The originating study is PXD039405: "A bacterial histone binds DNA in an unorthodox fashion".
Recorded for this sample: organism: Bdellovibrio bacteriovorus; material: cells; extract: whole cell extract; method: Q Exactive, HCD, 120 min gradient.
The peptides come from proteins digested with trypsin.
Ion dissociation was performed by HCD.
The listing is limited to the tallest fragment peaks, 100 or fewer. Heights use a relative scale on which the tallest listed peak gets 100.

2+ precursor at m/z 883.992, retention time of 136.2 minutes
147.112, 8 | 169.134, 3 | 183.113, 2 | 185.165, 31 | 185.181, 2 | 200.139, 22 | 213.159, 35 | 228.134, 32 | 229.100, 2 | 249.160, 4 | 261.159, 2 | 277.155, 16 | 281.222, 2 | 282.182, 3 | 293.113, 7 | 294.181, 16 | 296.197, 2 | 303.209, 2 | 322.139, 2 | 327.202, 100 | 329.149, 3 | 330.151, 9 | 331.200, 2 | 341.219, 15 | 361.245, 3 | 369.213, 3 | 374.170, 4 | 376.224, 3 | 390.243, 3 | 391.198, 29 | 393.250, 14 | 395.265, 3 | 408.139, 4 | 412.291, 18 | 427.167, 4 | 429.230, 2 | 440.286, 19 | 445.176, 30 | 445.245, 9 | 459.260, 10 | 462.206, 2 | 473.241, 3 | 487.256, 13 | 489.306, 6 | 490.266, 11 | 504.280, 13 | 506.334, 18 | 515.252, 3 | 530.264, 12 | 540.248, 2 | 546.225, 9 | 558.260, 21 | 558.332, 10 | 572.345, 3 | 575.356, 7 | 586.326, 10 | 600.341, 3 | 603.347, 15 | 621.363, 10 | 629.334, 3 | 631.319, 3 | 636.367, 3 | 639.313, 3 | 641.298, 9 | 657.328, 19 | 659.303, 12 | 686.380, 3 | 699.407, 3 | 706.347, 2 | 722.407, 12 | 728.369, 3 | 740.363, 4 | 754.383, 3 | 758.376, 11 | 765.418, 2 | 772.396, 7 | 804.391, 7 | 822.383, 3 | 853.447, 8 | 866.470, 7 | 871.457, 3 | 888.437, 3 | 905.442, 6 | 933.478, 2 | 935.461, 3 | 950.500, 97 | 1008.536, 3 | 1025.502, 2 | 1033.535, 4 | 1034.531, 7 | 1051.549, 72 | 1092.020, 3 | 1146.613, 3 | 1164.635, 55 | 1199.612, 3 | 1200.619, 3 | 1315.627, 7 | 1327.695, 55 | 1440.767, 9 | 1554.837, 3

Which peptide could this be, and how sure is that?
VLNLYLTPMTDIVFK - 0.99

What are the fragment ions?
m/z 147.112: y1
m/z 185.165: a2
m/z 200.139: internal-LN-CO
m/z 213.159: b2
m/z 228.134: internal-LN
m/z 229.100: internal-PM
m/z 277.155: y2-NH3
m/z 294.181: y2
m/z 327.202: b3
m/z 330.151: internal-TPM
m/z 341.219: internal-LNL
m/z 376.224: y3-NH3
m/z 391.198: internal-NLY
m/z 393.250: y3
m/z 412.291: a4
m/z 440.286: b4
m/z 445.176: internal-PMTD
m/z 489.306: y4-NH3
m/z 504.280: internal-LNLY
m/z 506.334: y4
m/z 558.260: internal-PMTDI
m/z 575.356: a5
m/z 586.326: b5-NH3
m/z 603.347: b5
m/z 621.363: y5
m/z 657.328: internal-PMTDIV
m/z 699.407: b6-NH3
m/z 722.407: y6
m/z 853.447: y7
m/z 933.478: y8-NH3
m/z 950.500: y8
m/z 1033.535: y9-H2O
m/z 1034.531: y9-NH3
m/z 1051.549: y9
m/z 1146.613: b10
m/z 1164.635: y10
m/z 1327.695: y11
m/z 1440.767: y12
Another precursor seems to contribute: SAYEDFWTEFGATLK, charge 2, m/z 882.91; its peaks: b3 322.139, y3 361.245, y6 636.367, y7 765.418, y10 1199.612